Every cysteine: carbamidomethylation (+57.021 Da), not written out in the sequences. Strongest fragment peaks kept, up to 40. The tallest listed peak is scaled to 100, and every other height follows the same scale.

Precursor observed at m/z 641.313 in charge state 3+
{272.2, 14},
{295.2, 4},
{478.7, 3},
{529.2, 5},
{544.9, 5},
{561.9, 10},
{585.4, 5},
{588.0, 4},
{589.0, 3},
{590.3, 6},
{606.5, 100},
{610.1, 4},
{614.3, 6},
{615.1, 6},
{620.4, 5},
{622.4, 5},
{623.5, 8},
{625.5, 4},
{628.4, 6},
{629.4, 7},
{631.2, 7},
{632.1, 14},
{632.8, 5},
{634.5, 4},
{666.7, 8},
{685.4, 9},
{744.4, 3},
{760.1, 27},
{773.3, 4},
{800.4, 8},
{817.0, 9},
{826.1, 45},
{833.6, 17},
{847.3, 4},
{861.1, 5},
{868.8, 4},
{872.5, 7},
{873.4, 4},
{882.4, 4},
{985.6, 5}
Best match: GGAAFWYNVRPSGATDPR
Certainty: confident, 99%
Mods: none
Intensity explained: 41%
Precursor neutral mass: 1920.917 Da
Matched peaks:
  272.2 y2
  478.7 y9(2+)
  561.9 b10(2+)
  585.4 y11(2+)
  590.3 b6
  666.7 y12(2+)
  685.4 y7-H2O
  760.1 y13(2+)
  800.4 y8
  817.0 b16-H2O(2+)
  826.1 b16(2+)
  833.6 y14(2+)
  868.8 y15(2+)

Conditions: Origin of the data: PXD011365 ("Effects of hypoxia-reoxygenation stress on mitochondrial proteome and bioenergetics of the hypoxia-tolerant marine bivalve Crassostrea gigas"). Species sampled: Magallana gigas. Conditions of this sample: material: gill mitochondria; extract: phosphoprotein-enriched mitochondrial proteins. Cleavage enzyme: trypsin. Spectra were acquired by CID fragmentation. Low-resolution MS/MS; allow 0.5 m/z on fragment masses.